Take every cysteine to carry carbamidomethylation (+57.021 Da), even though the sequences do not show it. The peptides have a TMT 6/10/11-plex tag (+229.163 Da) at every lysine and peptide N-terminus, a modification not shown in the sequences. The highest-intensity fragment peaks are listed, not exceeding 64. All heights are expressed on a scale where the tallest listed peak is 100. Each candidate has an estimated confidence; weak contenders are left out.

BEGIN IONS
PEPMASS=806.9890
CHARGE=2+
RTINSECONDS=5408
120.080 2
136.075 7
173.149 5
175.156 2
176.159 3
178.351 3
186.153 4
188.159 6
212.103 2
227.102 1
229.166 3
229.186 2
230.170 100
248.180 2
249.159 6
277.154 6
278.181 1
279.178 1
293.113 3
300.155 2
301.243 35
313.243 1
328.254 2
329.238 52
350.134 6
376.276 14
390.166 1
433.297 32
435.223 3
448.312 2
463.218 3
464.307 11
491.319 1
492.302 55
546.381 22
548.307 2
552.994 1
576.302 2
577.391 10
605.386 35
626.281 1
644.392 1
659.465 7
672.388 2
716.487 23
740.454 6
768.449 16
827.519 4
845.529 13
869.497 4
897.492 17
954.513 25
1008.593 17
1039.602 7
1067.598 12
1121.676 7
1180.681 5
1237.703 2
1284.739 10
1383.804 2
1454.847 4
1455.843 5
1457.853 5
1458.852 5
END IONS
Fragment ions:
* 136.08 = imm Y
* 230.17 = whole tag
* 249.16 = internal YL-CO
* 277.15 = internal YL
* 293.11 = internal YE
* 300.16 = internal EGL
* 301.24 = a1+
* 329.24 = b1+
* 350.13 = internal YEG
* 376.28 = y1+
* 433.30 = y2+
* 463.22 = internal LYEG
* 464.31 = a2+
* 492.30 = b2+
* 546.38 = y3+
* 577.39 = a3+
* 605.39 = b3+
* 659.47 = y4+
* 716.49 = y5+
* 740.45 = a4+
* 768.45 = b4+
* 827.52 = y6-H2O+
* 845.53 = y6+
* 869.50 = a5+
* 897.49 = b5+
* 954.51 = b6+
* 1008.59 = y7+
* 1039.60 = a7+
* 1067.60 = b7+
* 1121.68 = y8+
* 1180.68 = b8+
* 1237.70 = b9+
* 1284.74 = y9+
Sequence: VYLYEGLLGK (confidence 99%)
Error: -0.5 ppm; Share of listed intensity explained: 88%; Stretches of unproven order: none

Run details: The study covers Homo sapiens and Mus musculus. Proteins were subjected to digestion with trypsin. These are HCD spectra acquired on LTQ Orbitrap.